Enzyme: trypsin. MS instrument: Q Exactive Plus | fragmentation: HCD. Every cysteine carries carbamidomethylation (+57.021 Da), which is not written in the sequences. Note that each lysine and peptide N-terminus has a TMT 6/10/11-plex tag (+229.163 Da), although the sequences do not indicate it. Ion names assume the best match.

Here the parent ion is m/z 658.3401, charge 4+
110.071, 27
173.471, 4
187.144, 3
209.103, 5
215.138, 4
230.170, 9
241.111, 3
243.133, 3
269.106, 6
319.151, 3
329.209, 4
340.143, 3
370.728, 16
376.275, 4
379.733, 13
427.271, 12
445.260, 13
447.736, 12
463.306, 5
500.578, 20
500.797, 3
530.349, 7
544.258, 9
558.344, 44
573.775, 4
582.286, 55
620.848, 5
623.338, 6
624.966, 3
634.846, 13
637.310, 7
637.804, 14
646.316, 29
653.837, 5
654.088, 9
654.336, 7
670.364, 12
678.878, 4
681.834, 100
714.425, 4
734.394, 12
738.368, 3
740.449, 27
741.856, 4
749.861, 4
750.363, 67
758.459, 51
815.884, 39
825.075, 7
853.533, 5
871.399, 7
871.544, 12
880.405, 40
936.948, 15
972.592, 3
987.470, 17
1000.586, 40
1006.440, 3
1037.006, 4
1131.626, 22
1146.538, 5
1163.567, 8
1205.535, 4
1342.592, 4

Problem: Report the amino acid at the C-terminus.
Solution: Lysine [K].

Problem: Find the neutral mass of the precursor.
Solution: First m/z − 1.00728, then × 4: 2629.331 Da.

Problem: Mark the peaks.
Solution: 376.275 is y1+, 463.306 is y2+, 623.338 is y3+, 738.368 is y4+, 447.736 is y5++, 1163.567 is y8+, 582.286 is y8++, 646.316 is y9++, 681.834 is y10++, 750.363 is y11++, 500.578 is y11+++, 815.884 is y12++, 544.258 is y12+++, 880.405 is y13++, 936.948 is y14++, 624.966 is y14+++, 987.470 is y15++, 1037.006 is y16++, 445.260 is b3+, 558.344 is b4+, 758.459 is b6+, 871.544 is b7+, 1000.586 is b8+, 1131.626 is b9+, 634.846 is b10++, 670.364 is b11++, 734.394 is b12++, 1146.538 is y8-NH3+, 573.775 is y8-NH3++, 637.310 is y9-H2O++, 637.804 is y9-NH3++, 741.856 is y11-NH3++, 871.399 is y13-H2O++, 740.449 is b6-H2O+, 853.533 is b7-H2O+, 530.349 is a4+, 972.592 is a8+, 653.837 is precursor-H2O++++, 654.088 is precursor-NH3++++, 187.144 is internal TI-CO, 209.103 is internal HA, 215.138 is internal TI, 241.111 is internal MH-CO, 243.133 is internal IE, 269.106 is internal MH, 340.143 is internal MHA, 110.071 is imm(H), 230.170 is intact tag, 654.336 is precursor-NH3++++ isotope

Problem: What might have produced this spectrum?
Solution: AGSIVTIEMHAQPGDRDCSK (confidence 99%)

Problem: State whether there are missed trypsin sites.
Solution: 1 missed, following R16.